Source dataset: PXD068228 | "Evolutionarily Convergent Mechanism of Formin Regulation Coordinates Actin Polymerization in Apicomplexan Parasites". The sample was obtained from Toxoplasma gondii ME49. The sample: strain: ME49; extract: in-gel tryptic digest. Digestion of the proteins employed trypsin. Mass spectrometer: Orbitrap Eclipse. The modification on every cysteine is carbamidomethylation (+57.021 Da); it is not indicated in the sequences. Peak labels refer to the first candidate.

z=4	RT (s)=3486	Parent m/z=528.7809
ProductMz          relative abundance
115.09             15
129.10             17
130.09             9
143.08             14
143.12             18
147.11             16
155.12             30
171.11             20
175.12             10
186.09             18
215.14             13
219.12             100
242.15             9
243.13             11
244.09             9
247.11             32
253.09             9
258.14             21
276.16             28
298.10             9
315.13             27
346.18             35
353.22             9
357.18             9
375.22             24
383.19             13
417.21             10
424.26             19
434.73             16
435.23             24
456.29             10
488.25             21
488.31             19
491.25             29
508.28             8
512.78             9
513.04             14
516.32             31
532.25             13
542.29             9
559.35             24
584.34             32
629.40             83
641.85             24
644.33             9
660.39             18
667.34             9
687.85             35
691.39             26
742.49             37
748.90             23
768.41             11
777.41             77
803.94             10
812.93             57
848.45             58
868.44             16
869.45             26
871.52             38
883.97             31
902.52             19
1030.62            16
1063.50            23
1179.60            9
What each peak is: 219.12 a2, 777.41 y14^2, 848.45 y16^2, 812.93 y15^2, 346.18 b3, 584.34 y10^2, 247.11 b2, 883.97 y17^2, 276.16 y2, 315.13 internal AAGD, 869.45 b17^2, 691.39 y12^2, 559.35 y5, 375.22 y3, 641.85 y11^2, 748.90 y13^2, 488.25 b5, 258.14 y2-H2O, 171.11 internal VA, 902.52 y8, 424.26 b5-CH4SO, 488.31 y4, 143.12 internal VA-CO, 660.39 y6, 129.10 y1-H2O, 1030.62 y9, 147.11 y1, 115.09 internal AA-CO, 513.04 prec-CH4SO^4 isotope, 143.08 internal AA, 215.14 internal LT, 768.41 y14-H2O^2, 243.13 internal EL, 417.21 b4, 130.09 y1-NH3, 242.15 internal VAA, 253.09 internal DH, 667.34 b8-CH4SO, 512.78 prec-CH4SO^4, 353.22 b4-CH4SO, 244.09 internal AGD, 542.29 y15^3
Peptide: M(ox)VVAAAGDVDHKELTALVEK (prob. 99%)
Mods: oxidation on M1 | Elemental formula: C91H154N24O31S | Monoisotopic mass: 2111.0933 Da | Explained intensity: 67% | Precursor neutral mass: 2111.094 Da | Order not fixed by the main ion series: M1-V2, E13-L14